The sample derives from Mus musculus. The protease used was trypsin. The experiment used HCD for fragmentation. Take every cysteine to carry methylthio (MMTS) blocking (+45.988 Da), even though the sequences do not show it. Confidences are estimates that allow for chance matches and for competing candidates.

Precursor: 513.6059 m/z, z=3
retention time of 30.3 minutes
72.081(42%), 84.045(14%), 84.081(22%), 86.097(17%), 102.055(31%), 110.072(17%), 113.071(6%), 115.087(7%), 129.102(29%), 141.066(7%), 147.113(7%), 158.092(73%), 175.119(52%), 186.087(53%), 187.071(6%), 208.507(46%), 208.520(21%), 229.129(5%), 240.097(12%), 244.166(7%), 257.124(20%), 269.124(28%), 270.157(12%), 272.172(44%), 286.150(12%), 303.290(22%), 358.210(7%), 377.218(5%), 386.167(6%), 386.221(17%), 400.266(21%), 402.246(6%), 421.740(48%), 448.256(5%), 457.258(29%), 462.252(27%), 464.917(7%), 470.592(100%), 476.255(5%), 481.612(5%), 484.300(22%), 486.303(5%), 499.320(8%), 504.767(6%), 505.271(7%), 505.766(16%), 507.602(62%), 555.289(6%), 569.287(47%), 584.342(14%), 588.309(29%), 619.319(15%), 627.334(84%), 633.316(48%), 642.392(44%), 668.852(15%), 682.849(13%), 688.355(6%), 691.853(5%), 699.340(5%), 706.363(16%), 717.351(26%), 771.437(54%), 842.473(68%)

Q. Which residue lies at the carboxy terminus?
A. R, that is, arginine.

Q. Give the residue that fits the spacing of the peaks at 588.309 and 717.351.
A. The separation is 129.042, consistent with glutamate (E) at residue mass 129.043.

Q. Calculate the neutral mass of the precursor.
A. 1537.796 Da, obtained as 3 × (m/z − 1.00728).

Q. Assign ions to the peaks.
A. imm V = 72.081, imm E-H2O = 84.045, a1 = 102.055, y1-NH3 = 158.092, y1 = 175.119, internal EG = 187.071, b2-NH3 = 269.124, b4²⁺ = 270.157, b2 = 286.150, y3 = 402.246, y12³⁺ = 470.592, b8²⁺ = 476.255, b9²⁺ = 504.767, b9²⁺ M+1 = 505.271, precursor-H2O³⁺ = 507.602, b10²⁺ = 569.287, y5 = 588.309, y11²⁺ = 627.334, b11²⁺ = 633.316, b12²⁺ = 682.849, y6-H2O = 699.340, b6-NH3 = 706.363, y6 = 717.351

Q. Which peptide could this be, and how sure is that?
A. ERPRPSVEGEQVR (99%)